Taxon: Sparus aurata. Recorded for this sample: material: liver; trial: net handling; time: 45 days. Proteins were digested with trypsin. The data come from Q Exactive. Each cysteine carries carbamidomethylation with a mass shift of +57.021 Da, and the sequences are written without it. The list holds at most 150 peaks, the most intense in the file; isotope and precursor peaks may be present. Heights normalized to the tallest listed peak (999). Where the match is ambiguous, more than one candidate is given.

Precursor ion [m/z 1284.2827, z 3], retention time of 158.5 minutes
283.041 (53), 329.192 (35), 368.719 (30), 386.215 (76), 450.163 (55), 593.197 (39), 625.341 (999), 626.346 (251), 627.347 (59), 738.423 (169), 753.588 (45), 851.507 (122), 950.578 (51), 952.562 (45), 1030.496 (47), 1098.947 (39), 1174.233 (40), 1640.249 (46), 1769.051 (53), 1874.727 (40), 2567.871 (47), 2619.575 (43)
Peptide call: NYGDIQDSWDSVLNIVDWFFENQDVLIPAAGPGR, 60%
Precursor neutral mass: 3849.826 Da
Matched peaks: y3 329.19, y4 386.22, y7 625.34, y8 738.42, y9 851.51, y10 950.58, b4 450.16, y7 13C 626.35, y7 13C2 627.35